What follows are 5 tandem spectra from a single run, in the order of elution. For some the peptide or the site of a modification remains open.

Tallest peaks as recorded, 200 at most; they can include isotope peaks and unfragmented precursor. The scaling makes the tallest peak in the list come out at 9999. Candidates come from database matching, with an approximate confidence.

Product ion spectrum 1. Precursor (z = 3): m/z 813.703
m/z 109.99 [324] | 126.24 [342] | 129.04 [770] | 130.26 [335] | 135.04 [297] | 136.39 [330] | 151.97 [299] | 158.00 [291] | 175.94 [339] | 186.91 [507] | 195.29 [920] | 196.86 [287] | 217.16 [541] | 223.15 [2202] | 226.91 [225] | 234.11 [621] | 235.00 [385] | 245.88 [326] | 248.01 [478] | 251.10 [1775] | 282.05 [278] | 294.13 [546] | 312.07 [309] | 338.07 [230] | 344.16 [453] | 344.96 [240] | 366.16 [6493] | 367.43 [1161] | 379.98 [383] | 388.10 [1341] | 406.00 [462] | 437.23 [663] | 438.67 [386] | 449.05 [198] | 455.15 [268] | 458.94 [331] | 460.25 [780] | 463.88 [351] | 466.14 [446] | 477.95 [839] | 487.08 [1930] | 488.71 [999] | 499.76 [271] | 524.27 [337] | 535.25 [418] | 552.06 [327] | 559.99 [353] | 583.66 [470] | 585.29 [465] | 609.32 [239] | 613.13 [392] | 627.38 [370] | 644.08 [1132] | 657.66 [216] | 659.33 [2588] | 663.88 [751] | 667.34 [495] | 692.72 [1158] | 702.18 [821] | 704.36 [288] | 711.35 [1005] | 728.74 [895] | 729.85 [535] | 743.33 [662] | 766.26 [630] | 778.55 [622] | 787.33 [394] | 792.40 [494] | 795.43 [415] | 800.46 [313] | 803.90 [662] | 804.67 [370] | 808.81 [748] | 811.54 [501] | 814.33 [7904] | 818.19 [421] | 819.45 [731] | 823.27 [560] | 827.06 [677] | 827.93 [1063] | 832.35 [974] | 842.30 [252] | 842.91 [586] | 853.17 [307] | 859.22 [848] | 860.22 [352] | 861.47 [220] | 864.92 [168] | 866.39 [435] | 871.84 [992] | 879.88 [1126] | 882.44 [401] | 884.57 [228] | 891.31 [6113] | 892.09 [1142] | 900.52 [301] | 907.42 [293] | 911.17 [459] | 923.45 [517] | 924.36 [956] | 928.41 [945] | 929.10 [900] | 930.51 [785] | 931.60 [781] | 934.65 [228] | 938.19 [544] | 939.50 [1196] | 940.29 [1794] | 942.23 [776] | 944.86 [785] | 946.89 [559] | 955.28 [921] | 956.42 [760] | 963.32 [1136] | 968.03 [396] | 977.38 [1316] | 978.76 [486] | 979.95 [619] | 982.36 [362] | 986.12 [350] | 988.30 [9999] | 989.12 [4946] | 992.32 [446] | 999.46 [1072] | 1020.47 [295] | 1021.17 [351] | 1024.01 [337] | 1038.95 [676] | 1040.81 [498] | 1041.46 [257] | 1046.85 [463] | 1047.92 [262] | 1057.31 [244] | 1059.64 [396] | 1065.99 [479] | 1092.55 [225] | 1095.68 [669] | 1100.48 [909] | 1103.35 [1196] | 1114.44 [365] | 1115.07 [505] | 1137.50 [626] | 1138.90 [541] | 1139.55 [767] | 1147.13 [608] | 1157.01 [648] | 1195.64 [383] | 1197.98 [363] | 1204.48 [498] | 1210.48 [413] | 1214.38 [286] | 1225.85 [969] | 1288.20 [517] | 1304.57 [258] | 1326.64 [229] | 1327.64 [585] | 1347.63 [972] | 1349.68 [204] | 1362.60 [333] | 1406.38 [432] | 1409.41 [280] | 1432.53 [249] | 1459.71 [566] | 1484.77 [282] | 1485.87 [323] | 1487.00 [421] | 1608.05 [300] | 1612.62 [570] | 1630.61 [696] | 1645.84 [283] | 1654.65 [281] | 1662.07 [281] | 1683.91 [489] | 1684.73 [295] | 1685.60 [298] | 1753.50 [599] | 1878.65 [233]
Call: SYDVPPPPMEPDHPFYSNISK with a sodium ion in place of a proton (+21.982 Da) (unlocalised) (confidence 0.90)
What each peak is: 109.99 immonium H, 223.15 a2, 234.11 y2, 251.10 b2, 366.16 b3, 659.33 b6, 711.35 y6, 728.74 y12^2+, 891.31 y15^2+, 939.50 y16^2+, 955.28 y8, 988.30 y17^2+, 1092.55 y9, 1103.35 b19^2+, 1210.48 b11, 1326.64 y11, 1347.63 b12, 1484.77 b13, 1485.87 b13 isotope

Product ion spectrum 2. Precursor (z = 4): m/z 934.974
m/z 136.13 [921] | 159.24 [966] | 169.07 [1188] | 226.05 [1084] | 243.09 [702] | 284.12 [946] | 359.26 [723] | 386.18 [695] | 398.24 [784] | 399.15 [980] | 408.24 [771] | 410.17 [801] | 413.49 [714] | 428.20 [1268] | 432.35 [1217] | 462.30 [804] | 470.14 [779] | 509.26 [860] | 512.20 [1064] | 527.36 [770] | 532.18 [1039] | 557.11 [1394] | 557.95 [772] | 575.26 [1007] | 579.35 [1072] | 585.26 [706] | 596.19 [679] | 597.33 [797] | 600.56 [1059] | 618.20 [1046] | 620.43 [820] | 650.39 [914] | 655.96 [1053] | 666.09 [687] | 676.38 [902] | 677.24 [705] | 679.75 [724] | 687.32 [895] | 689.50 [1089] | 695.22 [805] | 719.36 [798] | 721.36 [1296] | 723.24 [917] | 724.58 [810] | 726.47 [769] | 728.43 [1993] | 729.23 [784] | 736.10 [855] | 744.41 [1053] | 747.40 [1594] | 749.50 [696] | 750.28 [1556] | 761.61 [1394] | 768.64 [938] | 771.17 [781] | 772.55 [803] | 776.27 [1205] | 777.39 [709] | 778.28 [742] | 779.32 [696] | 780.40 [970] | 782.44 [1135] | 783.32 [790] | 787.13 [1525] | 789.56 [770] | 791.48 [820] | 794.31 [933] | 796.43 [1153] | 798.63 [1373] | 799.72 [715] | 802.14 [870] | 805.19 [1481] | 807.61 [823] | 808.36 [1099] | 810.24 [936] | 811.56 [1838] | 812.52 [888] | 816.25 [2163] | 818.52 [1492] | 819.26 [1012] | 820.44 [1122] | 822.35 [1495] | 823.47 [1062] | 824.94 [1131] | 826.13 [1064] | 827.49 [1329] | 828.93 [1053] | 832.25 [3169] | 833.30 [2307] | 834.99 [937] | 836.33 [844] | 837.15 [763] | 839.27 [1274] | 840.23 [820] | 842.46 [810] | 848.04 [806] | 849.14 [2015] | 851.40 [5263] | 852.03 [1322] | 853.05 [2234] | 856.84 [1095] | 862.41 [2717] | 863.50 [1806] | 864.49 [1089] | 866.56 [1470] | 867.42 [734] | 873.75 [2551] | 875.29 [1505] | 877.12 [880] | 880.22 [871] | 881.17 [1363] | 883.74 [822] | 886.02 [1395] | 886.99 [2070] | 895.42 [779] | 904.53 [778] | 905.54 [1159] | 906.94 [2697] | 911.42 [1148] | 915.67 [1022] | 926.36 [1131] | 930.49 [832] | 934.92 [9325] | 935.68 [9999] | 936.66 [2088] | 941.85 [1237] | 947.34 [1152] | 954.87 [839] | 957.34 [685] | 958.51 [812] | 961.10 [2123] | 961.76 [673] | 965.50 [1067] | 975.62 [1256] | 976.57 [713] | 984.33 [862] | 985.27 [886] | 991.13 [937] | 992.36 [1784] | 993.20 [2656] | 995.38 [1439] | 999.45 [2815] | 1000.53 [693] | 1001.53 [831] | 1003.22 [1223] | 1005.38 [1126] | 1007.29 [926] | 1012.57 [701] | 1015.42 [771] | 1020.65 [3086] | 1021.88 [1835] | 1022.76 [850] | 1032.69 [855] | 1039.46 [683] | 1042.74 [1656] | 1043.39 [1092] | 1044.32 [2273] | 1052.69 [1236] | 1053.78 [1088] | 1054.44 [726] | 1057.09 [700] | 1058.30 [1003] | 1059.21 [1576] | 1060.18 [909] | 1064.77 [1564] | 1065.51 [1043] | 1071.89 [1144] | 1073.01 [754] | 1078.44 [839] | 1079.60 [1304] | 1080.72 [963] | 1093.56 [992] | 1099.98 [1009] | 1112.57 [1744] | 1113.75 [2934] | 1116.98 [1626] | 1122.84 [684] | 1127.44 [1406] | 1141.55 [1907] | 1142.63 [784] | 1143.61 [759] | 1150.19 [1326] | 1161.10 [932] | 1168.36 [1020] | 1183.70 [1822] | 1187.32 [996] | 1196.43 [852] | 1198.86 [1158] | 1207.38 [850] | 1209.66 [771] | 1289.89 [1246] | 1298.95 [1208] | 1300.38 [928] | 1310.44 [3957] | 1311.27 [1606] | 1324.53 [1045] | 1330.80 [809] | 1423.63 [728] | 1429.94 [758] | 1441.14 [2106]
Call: not identified

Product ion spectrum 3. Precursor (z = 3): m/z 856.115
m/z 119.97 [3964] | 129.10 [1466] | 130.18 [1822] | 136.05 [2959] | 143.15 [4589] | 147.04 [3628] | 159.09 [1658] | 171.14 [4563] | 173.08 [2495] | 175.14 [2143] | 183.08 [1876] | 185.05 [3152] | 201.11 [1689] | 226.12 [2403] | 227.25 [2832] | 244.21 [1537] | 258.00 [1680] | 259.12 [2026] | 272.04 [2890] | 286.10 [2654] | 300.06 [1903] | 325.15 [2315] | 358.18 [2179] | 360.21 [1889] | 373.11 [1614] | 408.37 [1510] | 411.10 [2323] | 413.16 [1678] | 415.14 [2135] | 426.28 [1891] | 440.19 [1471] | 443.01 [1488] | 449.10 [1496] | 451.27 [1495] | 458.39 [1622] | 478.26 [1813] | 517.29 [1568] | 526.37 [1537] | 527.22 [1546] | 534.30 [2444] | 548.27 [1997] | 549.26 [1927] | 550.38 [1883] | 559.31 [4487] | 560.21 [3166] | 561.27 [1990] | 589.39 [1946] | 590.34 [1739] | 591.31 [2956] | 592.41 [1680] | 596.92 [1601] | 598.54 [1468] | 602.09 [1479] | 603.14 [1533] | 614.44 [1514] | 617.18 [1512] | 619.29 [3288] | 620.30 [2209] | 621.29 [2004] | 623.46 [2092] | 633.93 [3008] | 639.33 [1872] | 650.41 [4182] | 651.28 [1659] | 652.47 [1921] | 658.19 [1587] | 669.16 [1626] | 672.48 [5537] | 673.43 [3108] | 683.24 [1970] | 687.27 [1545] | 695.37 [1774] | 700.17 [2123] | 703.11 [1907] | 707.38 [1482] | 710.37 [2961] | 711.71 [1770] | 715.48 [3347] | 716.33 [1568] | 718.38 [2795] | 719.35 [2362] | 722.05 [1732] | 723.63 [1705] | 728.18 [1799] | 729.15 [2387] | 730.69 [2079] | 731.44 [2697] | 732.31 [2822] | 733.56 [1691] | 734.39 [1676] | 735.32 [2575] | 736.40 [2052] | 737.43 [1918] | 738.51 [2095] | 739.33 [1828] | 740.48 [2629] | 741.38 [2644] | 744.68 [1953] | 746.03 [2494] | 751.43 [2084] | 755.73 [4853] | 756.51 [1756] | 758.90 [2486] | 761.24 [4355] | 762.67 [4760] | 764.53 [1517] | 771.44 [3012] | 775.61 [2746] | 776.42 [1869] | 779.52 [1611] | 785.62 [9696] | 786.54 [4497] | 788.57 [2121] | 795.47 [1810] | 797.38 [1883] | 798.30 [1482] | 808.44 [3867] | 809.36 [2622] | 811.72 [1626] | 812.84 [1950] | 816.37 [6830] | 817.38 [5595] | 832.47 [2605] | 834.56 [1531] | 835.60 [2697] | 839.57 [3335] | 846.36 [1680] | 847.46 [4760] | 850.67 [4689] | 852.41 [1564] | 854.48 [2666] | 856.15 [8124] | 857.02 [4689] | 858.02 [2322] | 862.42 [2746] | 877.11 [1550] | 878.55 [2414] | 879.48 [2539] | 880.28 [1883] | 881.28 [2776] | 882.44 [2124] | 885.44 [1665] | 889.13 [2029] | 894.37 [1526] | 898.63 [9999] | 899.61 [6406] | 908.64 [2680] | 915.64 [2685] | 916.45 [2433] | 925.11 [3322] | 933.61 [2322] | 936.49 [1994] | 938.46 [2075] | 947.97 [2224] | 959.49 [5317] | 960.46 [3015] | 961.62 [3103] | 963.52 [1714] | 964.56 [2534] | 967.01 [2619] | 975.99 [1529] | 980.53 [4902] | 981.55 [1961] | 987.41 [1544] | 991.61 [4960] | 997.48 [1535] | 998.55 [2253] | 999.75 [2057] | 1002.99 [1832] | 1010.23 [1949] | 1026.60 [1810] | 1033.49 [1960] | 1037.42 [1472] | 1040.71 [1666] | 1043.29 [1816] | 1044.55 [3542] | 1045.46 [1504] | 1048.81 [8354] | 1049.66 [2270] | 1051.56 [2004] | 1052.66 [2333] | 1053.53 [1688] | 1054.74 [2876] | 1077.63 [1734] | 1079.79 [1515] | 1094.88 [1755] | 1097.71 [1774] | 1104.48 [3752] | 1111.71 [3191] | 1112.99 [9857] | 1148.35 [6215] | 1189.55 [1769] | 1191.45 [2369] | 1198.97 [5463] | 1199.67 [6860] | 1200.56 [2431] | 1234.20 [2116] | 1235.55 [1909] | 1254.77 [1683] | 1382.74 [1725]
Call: unassigned

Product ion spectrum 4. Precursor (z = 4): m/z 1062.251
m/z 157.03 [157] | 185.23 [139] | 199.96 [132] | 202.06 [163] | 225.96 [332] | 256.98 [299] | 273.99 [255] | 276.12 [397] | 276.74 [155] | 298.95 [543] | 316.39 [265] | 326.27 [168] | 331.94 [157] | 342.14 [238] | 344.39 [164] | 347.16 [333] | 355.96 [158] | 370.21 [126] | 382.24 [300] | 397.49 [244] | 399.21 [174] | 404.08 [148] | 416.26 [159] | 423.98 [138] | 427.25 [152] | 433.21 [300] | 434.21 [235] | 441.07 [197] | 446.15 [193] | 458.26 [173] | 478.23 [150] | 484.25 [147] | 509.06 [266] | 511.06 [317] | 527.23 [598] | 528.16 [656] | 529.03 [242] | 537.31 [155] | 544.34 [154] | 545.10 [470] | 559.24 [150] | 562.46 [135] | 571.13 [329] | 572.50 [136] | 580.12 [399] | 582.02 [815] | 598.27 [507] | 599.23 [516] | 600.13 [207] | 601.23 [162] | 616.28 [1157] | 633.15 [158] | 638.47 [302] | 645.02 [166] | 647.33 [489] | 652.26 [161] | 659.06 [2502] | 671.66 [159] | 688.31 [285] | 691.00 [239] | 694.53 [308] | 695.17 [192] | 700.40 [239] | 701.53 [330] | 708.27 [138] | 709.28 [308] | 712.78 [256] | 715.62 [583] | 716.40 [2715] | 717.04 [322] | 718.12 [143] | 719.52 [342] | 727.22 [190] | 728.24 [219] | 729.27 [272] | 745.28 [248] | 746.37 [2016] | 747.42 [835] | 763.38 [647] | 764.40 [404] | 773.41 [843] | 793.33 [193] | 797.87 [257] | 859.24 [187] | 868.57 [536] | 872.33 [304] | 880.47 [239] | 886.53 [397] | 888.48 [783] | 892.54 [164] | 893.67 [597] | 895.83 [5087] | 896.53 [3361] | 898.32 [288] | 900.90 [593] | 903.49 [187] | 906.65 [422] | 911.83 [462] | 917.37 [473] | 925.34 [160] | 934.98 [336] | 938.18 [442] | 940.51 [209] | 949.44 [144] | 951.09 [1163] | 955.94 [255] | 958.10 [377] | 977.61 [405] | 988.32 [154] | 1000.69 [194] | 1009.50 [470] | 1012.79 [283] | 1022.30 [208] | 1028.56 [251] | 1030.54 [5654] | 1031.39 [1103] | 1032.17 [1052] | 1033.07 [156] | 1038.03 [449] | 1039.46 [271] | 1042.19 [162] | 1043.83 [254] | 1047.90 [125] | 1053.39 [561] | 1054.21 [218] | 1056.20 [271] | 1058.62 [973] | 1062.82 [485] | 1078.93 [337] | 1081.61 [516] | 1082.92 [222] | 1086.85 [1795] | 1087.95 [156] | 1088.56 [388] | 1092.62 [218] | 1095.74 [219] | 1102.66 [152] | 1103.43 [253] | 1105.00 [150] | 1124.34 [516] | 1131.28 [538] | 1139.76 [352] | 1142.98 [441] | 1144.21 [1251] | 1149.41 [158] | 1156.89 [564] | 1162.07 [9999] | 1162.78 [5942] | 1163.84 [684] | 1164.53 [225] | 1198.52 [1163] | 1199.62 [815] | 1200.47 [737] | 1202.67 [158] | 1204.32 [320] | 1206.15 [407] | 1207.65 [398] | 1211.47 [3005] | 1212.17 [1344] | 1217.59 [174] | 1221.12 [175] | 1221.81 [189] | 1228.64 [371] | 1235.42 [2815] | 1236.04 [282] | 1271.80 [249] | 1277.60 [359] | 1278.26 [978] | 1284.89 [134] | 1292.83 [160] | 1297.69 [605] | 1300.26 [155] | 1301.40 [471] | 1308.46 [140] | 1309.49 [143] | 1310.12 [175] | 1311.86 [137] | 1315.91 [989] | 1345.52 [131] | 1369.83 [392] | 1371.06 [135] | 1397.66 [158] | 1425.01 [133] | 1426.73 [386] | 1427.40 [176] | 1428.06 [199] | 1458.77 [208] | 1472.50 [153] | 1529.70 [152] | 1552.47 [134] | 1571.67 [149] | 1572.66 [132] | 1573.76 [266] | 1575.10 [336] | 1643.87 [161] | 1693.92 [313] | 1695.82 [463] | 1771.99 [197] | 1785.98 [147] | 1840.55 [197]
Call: SNTGGQAFPQC(+57.02)VFDHWQILPGDPFDN(+0.98)SSRPSQVVAETR (confidence 0.35) or SNTGGQAFPQC(+57.02)VFDHWQILPGDPFDNSSRPSQ(+0.98)VVAETR (confidence 0.05) or anything else (confidence 0.60)
The fragments leave the site open.
What each peak is for the leading candidate: 276.12 y2, 342.14 b4-H2O, 527.23 b6-H2O, 528.16 b6-NH3, 529.03 b6-NH3 isotope, 545.10 b6, 598.27 b7-H2O, 599.23 b7-NH3, 600.13 b7-NH3 isotope, 616.28 b7, 659.06 y12^2+, 716.40 y13^2+, 746.37 b8-NH3, 747.42 b8-NH3 isotope, 763.38 b8, 764.40 b8 isotope, 895.83 y16^2+, 1030.54 y19^2+, 1086.85 y20^2+ or y28^3+, 1162.07 y30^3+ or b21-H2O^2+, 1198.52 y22-H2O^2+, 1207.65 y22^2+, 1426.73 y25^2+

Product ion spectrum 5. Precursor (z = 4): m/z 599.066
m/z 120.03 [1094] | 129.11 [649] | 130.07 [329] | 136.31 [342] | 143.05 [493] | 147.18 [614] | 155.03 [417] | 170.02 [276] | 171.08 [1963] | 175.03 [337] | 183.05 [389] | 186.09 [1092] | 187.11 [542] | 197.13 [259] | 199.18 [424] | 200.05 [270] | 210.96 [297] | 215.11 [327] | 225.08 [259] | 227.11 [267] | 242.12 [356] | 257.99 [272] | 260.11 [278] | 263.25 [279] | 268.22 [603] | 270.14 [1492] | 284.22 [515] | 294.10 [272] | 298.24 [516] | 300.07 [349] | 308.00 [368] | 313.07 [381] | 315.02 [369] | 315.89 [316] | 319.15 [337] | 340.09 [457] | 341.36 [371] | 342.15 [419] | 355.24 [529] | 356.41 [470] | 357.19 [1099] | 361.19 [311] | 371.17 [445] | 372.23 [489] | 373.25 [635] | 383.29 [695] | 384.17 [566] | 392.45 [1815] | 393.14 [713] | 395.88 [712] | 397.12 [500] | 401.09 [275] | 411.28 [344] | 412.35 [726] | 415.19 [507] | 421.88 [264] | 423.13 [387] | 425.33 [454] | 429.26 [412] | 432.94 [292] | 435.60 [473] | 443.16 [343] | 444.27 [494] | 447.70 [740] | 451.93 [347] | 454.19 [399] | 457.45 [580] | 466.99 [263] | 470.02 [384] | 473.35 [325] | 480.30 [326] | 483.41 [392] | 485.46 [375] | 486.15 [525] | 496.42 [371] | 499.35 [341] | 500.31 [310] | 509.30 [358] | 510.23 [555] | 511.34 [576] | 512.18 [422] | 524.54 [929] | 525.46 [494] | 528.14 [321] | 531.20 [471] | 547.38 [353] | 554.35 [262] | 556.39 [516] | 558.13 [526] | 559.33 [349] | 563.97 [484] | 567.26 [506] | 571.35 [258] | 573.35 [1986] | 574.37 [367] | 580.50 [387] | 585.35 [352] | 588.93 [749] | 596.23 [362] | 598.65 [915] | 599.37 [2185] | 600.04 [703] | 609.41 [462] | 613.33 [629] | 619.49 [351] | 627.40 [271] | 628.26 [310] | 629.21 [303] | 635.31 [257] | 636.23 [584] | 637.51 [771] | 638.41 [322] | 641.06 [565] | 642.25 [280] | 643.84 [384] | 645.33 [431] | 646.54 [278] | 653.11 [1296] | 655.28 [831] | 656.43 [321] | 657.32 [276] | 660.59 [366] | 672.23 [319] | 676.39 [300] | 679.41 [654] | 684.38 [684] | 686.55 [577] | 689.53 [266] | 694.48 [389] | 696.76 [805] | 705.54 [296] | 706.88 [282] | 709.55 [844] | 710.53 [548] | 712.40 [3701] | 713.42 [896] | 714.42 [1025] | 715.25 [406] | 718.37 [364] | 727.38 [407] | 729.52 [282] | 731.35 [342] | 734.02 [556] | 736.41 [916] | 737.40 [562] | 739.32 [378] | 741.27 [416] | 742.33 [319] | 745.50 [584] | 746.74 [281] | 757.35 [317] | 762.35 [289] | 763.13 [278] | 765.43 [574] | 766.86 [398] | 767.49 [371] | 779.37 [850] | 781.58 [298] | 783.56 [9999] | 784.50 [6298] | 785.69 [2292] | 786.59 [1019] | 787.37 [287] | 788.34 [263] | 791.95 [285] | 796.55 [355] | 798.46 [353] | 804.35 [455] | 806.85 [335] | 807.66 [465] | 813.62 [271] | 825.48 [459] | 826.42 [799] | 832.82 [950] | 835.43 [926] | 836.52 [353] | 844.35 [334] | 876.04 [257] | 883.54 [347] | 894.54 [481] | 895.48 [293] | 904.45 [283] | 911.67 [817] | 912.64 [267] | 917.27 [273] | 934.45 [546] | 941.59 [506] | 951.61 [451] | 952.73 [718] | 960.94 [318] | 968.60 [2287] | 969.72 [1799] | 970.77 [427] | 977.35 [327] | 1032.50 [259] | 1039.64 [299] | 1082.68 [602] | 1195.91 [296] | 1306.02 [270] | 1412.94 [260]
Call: no peptide assigned

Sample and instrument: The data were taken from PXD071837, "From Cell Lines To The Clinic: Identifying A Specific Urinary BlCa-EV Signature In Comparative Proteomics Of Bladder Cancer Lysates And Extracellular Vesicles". Species: Homo sapiens. The proteins had been digested by trypsin. MS instrument: Orbitrap Eclipse | fragmentation: HCD. Fragment m/z values are accurate only to about 0.5.